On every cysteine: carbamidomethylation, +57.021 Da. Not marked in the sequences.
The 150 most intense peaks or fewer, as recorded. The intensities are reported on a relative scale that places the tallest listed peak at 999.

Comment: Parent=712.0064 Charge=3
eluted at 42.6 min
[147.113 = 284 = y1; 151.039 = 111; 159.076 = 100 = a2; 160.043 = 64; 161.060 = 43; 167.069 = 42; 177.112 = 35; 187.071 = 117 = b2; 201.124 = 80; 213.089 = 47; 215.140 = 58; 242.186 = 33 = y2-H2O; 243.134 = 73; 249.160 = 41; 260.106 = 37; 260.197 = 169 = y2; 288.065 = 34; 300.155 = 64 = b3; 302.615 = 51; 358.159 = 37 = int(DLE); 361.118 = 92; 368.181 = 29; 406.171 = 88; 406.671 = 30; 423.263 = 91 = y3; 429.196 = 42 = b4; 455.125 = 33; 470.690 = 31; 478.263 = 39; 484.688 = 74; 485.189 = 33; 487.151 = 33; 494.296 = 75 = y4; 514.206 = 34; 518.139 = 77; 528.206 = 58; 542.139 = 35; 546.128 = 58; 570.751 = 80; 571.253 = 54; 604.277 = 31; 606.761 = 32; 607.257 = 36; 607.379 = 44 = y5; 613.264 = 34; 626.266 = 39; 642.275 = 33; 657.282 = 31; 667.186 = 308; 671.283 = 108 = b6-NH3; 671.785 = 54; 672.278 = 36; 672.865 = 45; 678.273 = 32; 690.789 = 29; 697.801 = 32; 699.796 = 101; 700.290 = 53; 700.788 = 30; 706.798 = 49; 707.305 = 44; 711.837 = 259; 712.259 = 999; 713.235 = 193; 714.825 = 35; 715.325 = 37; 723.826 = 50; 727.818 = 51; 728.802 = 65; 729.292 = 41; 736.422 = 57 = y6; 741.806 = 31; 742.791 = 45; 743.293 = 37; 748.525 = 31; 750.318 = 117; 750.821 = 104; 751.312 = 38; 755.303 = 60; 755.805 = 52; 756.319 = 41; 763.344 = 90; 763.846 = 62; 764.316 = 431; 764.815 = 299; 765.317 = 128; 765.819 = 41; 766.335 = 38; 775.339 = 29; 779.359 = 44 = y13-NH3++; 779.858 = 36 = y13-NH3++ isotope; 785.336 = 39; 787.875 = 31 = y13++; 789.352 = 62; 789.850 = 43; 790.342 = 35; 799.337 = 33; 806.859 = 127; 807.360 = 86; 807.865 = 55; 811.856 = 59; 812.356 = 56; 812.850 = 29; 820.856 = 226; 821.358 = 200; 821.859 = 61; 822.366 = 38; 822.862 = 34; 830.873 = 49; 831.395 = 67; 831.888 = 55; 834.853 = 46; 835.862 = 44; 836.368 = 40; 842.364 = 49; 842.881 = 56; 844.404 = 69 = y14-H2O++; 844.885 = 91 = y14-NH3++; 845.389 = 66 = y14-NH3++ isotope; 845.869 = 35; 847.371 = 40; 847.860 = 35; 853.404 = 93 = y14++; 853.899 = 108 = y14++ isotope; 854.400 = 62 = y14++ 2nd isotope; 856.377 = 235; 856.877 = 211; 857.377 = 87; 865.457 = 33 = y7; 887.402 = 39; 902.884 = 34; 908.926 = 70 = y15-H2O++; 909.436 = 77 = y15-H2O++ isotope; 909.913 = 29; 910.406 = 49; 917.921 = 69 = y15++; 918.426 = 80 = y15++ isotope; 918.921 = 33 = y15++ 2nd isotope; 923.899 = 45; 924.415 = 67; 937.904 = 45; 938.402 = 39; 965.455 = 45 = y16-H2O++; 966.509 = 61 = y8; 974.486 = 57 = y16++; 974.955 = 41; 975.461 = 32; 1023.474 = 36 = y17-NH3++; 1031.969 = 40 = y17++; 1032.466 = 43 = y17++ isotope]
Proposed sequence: ADLEMQIESLTEELAYLK and a potassium ion in place of a proton (+37.956 Da), position not fixed by the fragments
Assignment confidence: 90%

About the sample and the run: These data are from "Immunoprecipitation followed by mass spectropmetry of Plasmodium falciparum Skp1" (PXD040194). Material from Plasmodium falciparum 3D7 was analysed. Protease used: trypsin. Acquisition: HCD on Q Exactive HF.